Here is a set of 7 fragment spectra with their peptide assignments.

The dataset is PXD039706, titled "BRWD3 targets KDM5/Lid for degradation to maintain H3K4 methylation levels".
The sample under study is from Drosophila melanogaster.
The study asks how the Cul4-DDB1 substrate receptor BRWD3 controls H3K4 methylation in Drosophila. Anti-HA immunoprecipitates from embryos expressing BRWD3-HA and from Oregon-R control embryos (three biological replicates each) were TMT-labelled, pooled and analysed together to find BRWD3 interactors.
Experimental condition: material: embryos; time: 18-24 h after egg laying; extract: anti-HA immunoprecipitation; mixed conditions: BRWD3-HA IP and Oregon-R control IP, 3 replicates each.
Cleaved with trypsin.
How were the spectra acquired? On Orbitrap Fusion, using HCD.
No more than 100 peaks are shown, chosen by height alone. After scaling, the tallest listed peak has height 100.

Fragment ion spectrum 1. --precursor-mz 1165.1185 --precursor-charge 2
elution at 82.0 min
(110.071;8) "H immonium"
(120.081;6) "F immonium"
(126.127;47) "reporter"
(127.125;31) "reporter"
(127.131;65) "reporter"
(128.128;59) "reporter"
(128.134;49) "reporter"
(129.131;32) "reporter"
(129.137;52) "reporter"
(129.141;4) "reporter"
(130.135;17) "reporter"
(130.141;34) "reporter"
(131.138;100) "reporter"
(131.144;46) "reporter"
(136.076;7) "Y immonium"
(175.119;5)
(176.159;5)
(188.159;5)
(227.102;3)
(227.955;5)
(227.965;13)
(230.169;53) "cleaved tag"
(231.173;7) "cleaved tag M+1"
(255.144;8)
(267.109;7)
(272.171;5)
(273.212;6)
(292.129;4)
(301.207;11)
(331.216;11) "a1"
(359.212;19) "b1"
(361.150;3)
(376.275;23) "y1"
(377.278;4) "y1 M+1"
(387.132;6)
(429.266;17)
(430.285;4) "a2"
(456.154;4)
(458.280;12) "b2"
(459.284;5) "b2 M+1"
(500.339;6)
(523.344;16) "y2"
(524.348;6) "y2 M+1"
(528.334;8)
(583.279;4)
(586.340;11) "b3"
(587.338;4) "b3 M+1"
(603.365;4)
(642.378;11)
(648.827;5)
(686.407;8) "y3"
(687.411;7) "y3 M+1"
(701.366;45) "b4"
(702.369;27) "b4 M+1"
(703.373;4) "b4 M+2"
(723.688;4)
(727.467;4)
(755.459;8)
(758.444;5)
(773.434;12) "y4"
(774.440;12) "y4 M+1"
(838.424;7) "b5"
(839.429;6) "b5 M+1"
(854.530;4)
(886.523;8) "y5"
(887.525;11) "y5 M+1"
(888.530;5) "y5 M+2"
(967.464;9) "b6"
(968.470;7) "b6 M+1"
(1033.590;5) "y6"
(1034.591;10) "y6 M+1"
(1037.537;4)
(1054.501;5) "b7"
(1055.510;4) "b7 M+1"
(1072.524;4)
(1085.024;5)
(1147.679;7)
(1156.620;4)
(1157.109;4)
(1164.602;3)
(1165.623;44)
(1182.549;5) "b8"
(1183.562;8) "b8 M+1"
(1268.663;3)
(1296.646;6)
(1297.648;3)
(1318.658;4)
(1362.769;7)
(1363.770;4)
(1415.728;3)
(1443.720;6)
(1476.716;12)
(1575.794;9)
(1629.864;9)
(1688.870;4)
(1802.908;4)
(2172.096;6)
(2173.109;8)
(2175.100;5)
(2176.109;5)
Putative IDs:
1. [TMT6plex]-EVQDHESQLFLSYFK[TMT6plex] isolated at M+1 | near certain

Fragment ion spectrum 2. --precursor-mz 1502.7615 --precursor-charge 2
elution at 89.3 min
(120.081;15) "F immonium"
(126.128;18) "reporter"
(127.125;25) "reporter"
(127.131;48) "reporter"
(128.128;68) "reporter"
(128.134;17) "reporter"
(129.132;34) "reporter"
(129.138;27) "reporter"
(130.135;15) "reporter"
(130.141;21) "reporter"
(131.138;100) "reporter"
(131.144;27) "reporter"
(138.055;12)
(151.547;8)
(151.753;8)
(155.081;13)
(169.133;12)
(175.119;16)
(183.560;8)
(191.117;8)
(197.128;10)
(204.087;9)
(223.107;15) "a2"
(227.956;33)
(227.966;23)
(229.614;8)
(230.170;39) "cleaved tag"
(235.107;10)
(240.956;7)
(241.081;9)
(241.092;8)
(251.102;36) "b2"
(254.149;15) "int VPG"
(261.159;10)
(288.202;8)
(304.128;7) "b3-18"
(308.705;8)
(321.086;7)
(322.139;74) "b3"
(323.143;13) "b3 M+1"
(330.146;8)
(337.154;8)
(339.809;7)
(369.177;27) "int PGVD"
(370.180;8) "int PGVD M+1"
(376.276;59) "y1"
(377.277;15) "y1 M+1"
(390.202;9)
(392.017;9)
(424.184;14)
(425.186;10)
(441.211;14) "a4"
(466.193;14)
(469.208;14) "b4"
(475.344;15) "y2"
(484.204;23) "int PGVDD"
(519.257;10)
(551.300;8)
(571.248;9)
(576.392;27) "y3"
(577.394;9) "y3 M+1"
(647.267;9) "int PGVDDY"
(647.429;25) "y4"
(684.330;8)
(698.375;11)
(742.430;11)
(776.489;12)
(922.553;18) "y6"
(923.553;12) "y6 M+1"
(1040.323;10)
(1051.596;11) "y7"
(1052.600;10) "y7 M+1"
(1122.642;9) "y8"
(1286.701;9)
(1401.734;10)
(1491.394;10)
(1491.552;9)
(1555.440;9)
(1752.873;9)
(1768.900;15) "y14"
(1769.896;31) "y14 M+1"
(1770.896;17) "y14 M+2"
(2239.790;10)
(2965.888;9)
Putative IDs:
1. SYAFLSNGSLPVPGVDDYAEFQATVK[TMT6plex] | very likely

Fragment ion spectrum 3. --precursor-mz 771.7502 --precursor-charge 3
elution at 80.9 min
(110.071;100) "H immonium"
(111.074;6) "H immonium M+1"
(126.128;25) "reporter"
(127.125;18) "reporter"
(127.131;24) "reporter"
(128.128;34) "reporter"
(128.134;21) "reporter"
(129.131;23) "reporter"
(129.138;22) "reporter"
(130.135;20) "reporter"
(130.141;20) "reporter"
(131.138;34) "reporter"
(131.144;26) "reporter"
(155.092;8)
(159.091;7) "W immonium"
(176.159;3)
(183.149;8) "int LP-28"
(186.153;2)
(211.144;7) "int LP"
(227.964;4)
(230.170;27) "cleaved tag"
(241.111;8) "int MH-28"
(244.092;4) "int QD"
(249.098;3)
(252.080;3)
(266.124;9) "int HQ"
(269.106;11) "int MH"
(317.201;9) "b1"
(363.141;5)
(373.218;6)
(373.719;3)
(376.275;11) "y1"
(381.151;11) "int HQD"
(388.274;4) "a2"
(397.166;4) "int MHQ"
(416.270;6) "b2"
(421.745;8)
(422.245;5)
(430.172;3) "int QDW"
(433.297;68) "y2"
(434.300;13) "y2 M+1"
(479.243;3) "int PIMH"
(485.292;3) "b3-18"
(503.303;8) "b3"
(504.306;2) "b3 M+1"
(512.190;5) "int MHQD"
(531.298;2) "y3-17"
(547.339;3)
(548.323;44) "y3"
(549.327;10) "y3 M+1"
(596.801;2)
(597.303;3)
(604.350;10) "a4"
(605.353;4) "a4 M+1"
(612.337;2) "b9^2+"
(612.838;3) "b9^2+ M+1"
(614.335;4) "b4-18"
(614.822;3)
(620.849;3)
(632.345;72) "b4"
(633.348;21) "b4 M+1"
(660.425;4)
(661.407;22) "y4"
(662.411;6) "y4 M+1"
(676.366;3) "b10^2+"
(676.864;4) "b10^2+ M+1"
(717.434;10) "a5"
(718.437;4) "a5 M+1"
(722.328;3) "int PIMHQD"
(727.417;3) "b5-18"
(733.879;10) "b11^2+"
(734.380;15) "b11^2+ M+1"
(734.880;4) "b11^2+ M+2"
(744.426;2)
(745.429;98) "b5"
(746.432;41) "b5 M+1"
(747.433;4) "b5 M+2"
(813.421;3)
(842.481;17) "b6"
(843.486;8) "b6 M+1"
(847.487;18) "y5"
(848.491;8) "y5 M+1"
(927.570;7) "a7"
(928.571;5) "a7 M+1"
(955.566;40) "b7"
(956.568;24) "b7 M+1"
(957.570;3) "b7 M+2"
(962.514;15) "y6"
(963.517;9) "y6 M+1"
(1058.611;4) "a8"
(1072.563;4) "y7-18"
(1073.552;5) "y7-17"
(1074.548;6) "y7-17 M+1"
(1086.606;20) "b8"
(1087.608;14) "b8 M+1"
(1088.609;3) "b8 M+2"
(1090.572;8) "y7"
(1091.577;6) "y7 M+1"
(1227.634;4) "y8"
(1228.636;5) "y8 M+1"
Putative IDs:
1. [TMT6plex]-SVSELPIMHQDWLN[Deamidated]GK[TMT6plex] | near certain

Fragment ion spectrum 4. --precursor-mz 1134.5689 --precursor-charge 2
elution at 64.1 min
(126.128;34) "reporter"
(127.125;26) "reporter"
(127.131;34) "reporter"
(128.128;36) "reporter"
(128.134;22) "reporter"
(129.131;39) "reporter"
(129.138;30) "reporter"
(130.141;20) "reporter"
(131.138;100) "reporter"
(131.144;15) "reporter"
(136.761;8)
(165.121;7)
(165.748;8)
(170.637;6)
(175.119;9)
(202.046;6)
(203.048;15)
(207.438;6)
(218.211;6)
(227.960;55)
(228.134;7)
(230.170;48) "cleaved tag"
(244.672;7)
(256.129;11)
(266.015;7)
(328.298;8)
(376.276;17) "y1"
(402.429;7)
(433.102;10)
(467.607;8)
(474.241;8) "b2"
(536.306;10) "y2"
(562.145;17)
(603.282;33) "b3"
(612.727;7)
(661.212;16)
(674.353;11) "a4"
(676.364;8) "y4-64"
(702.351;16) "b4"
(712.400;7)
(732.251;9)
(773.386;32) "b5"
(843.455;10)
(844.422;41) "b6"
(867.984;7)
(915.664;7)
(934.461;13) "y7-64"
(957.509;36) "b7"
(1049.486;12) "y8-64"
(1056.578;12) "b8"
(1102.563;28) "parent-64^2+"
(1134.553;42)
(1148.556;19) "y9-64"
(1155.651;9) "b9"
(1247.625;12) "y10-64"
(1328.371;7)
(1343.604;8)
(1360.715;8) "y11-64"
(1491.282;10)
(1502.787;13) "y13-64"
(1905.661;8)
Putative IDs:
1. [TMT6plex]-DEEVAALVVDNGSGM[Oxidation]C[Carbamidomethyl]K[TMT6plex] | near certain

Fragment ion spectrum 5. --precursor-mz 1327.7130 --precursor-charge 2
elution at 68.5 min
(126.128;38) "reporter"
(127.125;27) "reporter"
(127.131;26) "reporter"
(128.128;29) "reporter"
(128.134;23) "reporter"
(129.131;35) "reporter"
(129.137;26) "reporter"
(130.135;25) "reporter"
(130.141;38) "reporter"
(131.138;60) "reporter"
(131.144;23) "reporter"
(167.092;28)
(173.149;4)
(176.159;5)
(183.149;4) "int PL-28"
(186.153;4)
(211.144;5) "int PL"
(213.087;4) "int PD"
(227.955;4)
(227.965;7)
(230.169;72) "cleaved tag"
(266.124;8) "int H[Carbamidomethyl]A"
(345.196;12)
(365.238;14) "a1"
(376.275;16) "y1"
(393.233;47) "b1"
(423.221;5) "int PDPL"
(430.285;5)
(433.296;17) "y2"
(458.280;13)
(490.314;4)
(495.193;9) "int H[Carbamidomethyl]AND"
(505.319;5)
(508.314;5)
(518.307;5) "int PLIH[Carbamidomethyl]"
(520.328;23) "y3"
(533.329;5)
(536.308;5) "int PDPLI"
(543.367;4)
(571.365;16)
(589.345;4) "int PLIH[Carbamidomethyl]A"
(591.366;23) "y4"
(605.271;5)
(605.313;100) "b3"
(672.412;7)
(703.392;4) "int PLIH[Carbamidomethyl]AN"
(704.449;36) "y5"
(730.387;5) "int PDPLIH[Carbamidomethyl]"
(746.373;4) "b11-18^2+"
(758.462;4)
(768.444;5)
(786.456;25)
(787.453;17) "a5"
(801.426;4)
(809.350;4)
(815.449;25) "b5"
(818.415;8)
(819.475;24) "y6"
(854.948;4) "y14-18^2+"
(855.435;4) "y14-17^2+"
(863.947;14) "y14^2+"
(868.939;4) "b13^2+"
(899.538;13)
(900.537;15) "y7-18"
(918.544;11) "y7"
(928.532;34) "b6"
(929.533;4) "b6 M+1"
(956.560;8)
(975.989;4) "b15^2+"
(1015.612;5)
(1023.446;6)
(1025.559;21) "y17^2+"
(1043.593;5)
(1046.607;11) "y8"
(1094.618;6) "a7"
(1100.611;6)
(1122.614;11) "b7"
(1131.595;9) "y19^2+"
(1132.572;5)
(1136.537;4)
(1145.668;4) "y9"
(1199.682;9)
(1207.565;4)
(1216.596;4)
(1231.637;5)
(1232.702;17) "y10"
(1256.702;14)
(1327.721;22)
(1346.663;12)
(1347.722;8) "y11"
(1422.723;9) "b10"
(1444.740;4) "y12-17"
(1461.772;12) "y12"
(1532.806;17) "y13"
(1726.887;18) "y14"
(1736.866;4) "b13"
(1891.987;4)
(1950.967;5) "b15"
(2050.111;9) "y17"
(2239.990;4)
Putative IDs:
1. [TMT6plex]-YPDPLIH[Carbamidomethyl]ANDSVQVDIASGK[TMT6plex] | very likely

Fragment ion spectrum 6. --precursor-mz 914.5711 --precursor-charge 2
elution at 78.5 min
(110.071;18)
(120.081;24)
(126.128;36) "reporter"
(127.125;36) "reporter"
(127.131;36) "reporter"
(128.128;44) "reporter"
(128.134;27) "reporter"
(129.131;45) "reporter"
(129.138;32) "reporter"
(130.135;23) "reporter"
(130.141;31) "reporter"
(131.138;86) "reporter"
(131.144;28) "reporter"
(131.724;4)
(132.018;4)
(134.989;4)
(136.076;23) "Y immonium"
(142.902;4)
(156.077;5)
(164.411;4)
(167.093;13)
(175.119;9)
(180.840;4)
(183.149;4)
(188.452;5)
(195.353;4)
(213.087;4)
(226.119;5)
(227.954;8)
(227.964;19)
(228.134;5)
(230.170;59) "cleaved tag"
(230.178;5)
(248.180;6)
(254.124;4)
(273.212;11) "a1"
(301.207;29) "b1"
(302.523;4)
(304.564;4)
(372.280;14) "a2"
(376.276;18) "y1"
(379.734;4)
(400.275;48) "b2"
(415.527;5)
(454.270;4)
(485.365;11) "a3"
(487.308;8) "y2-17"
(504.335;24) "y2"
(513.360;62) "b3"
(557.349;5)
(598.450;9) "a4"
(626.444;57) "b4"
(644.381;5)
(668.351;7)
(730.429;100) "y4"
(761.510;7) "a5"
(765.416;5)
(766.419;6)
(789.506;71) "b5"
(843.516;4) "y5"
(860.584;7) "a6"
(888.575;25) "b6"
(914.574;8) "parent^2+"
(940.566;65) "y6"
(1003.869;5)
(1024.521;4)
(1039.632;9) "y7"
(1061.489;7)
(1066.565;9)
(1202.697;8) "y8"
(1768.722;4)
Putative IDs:
1. [TMT6plex]-AVIIYVPIPQ[Deamidated]QK[TMT6plex] | near certain

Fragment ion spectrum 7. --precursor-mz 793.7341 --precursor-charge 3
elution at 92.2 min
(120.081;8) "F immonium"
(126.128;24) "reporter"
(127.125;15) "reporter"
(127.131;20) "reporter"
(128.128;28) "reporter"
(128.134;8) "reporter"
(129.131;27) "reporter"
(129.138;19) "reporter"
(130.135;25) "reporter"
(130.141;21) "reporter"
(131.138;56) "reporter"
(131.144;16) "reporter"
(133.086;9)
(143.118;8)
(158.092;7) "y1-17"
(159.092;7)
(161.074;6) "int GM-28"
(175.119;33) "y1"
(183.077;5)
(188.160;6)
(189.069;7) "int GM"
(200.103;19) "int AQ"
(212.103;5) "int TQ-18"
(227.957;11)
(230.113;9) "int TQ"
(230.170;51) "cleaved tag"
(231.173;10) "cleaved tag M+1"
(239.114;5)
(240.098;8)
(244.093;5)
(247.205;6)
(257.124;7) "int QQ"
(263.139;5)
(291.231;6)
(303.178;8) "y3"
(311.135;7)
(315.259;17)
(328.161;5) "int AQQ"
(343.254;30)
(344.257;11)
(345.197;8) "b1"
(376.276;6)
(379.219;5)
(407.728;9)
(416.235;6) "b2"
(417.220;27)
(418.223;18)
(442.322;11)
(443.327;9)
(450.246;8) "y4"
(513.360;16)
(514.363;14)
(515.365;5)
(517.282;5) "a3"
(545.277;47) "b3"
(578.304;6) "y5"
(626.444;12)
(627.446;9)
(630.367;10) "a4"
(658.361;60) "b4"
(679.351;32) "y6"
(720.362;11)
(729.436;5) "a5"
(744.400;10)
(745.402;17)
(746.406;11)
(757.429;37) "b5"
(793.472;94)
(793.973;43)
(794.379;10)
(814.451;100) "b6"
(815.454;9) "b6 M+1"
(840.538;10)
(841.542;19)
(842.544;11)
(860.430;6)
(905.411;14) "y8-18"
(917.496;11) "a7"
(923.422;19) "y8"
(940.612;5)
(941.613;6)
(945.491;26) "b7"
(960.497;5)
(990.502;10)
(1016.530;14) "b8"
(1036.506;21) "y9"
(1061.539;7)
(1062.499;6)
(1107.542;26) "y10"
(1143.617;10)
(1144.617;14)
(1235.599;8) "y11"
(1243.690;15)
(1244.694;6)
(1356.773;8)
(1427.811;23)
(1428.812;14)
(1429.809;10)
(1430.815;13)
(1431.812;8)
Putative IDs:
1. [TMT6plex]-DAEIVGMAQQALT[Formyl]DTQFGAR | very likely